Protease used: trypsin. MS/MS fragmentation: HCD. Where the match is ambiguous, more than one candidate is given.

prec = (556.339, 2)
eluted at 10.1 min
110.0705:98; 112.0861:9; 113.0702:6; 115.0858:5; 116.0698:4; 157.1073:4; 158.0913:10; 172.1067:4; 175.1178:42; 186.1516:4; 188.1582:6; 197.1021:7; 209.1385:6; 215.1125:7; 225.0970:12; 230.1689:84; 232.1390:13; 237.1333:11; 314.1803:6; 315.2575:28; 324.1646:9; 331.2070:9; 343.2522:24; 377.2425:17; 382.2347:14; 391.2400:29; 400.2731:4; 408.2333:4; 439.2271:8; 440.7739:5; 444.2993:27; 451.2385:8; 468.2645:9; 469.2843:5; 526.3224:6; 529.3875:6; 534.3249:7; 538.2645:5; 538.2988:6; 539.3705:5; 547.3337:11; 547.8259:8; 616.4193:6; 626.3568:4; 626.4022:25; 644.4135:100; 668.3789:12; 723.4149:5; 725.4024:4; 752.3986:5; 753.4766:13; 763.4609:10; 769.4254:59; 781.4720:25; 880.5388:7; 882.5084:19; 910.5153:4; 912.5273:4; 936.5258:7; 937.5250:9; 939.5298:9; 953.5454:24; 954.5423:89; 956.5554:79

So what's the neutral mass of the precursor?
1110.663 Da; that is (m/z − 1.00728) times 2.

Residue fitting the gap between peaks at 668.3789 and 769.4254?
It works out to 101.0465, which fits threonine (T) (residue mass 101.0477).

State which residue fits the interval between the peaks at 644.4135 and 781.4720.
The observed gap, 137.0585, agrees with the residue mass of histidine (H), 137.0589.

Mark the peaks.
175.1178: y1, 232.1390: y2, 331.2070: y3, 468.2645: y4, 668.3789: y6, 769.4254: y7, 343.2522: b1, 444.2993: b2, 644.4135: b4, 781.4720: b5, 391.2400: b5++, 880.5388: b6, 440.7739: b6++, 469.2843: b7++, 157.1073: y1-H2O, 158.0913: y1-NH3, 215.1125: y2-NH3, 314.1803: y3-NH3, 451.2385: y4-NH3, 538.2645: y5-NH3, 752.3986: y7-NH3, 539.3705: b3-H2O, 626.4022: b4-H2O, 763.4609: b5-H2O, 382.2347: b5-H2O++, 315.2575: a1, 529.3875: a3, 616.4193: a4, 753.4766: a5, 547.3337: p-H2O++, 547.8259: p-NH3++, 197.1021: int. SH-CO, 209.1385: int. HV-CO, 225.0970: int. SH, 237.1333: int. HV, 324.1646: int. SHV, 439.2271: int. TISH, 110.0705: Imm-H, 112.0861: Imm-R-NH3, 230.1689: tag ion

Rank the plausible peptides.
[TMT6plex]-ITISHVGR
ID confidence: high

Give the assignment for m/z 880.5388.
The signal at m/z 880.5388 corresponds to b6, namely the first 6 residues (ITISHV), charge 1+.

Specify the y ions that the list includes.
y1, y2, y3, y4, y6 and y7.

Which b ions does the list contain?
b1, b2, b4, b5, b6 and b7.

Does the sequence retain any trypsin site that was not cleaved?
None.